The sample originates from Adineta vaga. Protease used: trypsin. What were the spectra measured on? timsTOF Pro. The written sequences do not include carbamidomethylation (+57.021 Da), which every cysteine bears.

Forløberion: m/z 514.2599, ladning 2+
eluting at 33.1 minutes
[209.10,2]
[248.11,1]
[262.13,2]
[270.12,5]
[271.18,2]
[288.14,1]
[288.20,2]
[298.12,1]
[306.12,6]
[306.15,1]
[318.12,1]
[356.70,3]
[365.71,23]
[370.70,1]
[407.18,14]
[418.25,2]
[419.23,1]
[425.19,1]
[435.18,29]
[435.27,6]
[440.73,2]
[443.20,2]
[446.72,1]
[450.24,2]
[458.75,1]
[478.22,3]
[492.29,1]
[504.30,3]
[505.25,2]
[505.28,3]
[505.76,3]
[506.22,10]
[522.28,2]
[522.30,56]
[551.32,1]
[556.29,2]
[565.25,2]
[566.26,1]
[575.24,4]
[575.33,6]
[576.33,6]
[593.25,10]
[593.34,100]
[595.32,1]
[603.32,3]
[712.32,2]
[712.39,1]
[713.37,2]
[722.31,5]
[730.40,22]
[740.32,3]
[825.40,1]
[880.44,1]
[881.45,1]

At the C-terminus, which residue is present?
Arginine, written R.

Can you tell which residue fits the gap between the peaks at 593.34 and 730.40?
Spacing 137.06 -> histidine (H), residue mass 137.06.

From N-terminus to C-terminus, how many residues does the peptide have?
8 residues long.

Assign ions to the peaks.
{"a2": 270.12, "y2-NH3": 271.18, "int TGF-H2O": 288.14, "y2": 288.20, "b2": 298.12, "int TGF": 306.15, "y6-H2O^2": 356.70, "y6^2": 365.71, "a3": 407.18, "y3-NH3": 418.25, "int TGFI": 419.23, "int WHT": 425.19, "b3": 435.18, "y3": 435.27, "int HTGF": 443.20, "y7-NH3^2": 450.24, "y7^2": 458.75, "y4": 492.29, "precursor-H2O^2": 505.25, "precursor-H2O^2+i": 505.76, "a5": 565.25, "b5-H2O": 575.24, "y5-H2O": 575.33, "b5": 593.25, "y5": 593.34, "a6": 712.32, "y6-H2O": 712.39, "y6-NH3": 713.37, "b6-H2O": 722.31, "y6": 730.40, "b6": 740.32}

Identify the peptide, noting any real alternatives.
- (pyro)-EWHTGFIR (90%)

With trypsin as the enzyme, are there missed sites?
No site was missed.

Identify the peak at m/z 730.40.
m/z 730.40 is due to y6, that is, the last 6 residues (HTGFIR), charge 1+.